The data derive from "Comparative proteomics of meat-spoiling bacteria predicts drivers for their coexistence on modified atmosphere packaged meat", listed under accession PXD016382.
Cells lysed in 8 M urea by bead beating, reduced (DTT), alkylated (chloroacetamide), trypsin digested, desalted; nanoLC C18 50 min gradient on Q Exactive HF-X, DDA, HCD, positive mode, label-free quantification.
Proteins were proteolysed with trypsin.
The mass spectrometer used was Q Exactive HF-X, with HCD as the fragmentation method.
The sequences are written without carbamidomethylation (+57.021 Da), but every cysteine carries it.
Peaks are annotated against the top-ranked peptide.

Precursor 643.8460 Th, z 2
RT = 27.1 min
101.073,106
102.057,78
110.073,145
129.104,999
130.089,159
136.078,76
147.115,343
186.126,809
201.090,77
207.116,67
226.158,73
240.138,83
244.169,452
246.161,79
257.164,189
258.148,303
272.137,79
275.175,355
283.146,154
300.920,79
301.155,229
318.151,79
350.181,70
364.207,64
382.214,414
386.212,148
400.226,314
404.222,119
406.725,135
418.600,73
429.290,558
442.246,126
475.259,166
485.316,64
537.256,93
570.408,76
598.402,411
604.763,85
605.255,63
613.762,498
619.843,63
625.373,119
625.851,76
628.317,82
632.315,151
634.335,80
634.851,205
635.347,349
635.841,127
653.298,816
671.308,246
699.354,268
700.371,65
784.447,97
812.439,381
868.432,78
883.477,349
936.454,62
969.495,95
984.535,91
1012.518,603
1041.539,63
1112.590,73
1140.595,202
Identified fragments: 147.115 is y1 +K; 275.175 is y2 +Q; 404.222 is y3 +E; 475.259 is y4 +A; 628.317 is b6; 699.354 is b7 +A; 350.181 is b7++; 812.439 is b8 +L; 406.725 is b8++; 883.477 is b9 +A; 442.246 is b9++; 1012.518 is b10 +E; 129.104 is y1-H2O; 130.089 is y1-NH3; 257.164 is y2-H2O; 258.148 is y2-NH3; 386.212 is y3-H2O; 1041.539 is y10-H2O; 784.447 is a8; 101.073 is imm(Q); 102.057 is imm(E)
Suggested sequence: AREEAAALAEQK
ID confidence: 99%
Also possible: nothing close
Molecular formula: C53H91N17O20
Mass error: +11.5 ppm
Share of listed intensity explained: 39%
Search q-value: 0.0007
From protein: MapZ extracellular domain-containing protein (BTBSAS_10020, A0A2X0QWI5)
Organism: Brochothrix thermosphacta
Stretches of unproven order: A1-A6